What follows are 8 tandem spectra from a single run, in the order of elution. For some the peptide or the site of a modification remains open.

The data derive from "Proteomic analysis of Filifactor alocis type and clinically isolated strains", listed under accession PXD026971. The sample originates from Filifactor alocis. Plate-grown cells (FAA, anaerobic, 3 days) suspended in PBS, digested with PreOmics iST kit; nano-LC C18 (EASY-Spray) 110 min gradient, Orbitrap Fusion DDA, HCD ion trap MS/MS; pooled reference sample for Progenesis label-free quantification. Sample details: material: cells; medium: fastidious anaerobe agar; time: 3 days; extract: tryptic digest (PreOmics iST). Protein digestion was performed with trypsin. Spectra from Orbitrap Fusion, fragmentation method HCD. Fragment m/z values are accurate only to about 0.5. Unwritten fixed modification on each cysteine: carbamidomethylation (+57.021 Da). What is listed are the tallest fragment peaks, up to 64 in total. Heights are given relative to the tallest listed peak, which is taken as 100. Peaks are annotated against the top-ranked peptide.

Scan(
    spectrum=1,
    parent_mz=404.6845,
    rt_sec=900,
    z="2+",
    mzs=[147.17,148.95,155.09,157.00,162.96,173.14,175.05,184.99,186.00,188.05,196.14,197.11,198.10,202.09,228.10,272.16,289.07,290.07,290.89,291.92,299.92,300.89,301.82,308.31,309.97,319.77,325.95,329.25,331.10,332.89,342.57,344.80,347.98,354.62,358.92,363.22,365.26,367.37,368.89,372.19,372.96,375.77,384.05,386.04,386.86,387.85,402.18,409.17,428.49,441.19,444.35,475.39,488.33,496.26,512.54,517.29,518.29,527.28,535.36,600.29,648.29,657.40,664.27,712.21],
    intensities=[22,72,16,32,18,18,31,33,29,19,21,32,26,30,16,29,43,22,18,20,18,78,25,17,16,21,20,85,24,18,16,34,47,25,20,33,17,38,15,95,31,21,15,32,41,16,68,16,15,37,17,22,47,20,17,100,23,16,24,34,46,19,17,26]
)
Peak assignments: 175.05 = y1 | 289.07 = y2 | 402.18 = y3 | 517.29 = y4 | 664.27 = y5 | 291.92 = b3 | 157.00 = y1-H2O | 518.29 = y4 13C
Peptide matches:
1) SGM(ox)DLNR (probable)
Elemental formula: C30H53N11O13S
Bonds covered: 5 of 6
From protein: Bacterial type II secretion system domain protein F (HMPREF0389_00421, D6GS65)
Protein's organism: Filifactor alocis
Order not shown by the fragments: S1-G2

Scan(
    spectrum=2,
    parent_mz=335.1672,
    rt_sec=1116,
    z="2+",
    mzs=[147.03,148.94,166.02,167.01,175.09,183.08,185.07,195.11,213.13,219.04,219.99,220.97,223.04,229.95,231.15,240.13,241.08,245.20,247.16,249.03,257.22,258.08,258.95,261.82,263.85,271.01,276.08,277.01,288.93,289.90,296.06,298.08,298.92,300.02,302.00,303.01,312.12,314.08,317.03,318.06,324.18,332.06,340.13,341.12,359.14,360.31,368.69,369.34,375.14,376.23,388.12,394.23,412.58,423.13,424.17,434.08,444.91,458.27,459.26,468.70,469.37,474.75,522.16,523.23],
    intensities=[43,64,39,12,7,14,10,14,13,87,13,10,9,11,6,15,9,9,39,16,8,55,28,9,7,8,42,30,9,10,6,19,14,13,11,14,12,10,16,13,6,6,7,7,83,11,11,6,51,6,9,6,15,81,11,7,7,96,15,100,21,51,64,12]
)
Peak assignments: no ion series assigned
Peptide matches: no confident match

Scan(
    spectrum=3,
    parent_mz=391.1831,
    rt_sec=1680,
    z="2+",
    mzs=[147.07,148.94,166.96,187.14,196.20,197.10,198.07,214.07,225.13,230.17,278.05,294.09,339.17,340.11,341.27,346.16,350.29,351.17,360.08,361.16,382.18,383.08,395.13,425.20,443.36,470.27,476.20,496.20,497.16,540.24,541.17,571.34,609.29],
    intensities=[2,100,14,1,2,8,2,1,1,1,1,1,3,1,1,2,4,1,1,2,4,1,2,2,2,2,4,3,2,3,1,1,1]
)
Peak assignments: no ion series assigned
Peptide matches: unassigned

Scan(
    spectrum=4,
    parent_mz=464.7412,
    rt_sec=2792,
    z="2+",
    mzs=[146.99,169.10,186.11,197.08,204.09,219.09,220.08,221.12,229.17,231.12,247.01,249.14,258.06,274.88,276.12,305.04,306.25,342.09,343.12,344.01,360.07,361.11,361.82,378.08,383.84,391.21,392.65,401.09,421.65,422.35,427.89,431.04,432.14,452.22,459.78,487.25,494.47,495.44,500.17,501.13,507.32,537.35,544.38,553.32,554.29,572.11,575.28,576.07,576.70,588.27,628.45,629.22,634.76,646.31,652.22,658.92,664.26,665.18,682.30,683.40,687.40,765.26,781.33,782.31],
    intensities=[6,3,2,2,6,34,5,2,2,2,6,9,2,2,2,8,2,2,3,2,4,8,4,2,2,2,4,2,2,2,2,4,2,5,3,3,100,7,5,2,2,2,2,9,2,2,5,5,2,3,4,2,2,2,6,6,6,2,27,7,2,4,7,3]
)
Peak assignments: 146.99 = y1 | 204.09 = y2 | 305.04 = y3 | 452.22 = y4 | 553.32 = y5 | 682.30 = y6 | 781.33 = y7 | 247.01 = b2 | 664.26 = y6-H2O | 219.09 = a2 | 554.29 = y5 13C | 683.40 = y6 13C
Peptide matches:
1) FVETFTGK (confident)
Elemental formula: C44H65N9O13
Bonds covered: 7 of 7
From protein: UDP-N-acetylmuramoylalanine--D-glutamate ligase (murD, D6GRV0)
Protein's organism: Filifactor alocis
Order not shown by the fragments: none

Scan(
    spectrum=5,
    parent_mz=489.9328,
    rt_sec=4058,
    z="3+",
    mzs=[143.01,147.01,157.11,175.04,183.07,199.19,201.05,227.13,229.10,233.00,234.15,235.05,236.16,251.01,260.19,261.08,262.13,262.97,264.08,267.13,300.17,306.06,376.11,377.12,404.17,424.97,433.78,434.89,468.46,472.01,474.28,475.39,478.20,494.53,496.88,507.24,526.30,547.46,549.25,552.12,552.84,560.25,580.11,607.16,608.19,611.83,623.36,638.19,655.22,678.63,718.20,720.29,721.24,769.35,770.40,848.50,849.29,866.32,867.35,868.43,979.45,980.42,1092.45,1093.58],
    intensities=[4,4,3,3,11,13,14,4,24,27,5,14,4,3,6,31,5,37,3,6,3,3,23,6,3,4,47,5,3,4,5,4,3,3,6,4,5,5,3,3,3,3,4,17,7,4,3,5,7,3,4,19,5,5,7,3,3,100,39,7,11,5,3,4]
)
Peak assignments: 147.01 = y1 | 260.19 = y2 | 526.30 = y4 | 655.22 = y5 | 769.35 = y6 | 866.32 = y7 | 433.78 = y7 2+ | 979.45 = y8 | 1092.45 = y9 | 229.10 = b2 | 376.11 = b3 | 201.05 = a2 | 377.12 = b3 13C | 867.35 = y7 13C | 980.42 = y8 13C
Peptide matches:
1) IDFLIPNEHEIK (confident)
Elemental formula: C68H106N16O20
Bonds covered: 9 of 11
From protein: Ribokinase (rbsK, D6GRT5)
Protein's organism: Filifactor alocis
Order not shown by the fragments: I1-D2, H9-E10

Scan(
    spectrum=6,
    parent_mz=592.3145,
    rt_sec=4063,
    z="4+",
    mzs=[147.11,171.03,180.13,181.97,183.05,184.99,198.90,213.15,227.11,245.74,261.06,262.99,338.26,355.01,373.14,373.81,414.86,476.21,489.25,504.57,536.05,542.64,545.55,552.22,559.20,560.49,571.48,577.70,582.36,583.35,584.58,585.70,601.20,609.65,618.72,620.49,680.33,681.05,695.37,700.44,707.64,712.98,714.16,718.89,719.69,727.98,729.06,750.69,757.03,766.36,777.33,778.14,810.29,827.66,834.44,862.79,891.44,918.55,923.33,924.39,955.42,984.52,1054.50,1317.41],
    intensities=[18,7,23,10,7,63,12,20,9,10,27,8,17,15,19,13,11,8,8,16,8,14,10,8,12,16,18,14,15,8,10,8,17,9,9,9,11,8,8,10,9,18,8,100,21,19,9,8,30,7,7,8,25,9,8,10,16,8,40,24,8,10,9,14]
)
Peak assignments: no ion series assigned
Peptide matches: none found

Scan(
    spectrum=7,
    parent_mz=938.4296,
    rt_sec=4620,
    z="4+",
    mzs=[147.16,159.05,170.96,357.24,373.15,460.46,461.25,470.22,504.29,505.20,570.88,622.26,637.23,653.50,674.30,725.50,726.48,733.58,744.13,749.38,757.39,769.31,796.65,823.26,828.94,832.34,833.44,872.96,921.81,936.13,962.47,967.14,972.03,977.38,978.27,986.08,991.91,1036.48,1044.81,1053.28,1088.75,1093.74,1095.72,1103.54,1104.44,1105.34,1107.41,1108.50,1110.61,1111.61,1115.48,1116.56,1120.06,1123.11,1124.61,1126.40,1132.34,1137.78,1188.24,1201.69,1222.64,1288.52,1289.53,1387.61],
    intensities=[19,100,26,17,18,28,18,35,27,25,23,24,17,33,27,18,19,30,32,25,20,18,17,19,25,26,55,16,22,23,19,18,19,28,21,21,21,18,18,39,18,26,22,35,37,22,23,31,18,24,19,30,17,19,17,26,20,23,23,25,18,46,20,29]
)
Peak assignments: no ion series assigned
Peptide matches: unassigned

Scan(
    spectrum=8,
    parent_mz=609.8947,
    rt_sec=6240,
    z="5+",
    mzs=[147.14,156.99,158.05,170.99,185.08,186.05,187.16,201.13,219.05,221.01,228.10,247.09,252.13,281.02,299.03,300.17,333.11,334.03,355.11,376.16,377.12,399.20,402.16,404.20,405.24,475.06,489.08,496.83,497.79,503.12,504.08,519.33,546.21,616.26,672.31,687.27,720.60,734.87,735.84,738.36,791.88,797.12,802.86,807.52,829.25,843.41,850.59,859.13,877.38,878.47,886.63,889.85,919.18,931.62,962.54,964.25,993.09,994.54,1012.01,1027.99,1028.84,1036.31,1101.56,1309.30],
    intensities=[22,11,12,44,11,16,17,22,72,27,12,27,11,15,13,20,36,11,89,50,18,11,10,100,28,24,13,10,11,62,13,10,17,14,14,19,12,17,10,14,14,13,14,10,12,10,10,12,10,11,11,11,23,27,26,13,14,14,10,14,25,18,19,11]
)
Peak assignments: no ion series assigned
Peptide matches: unknown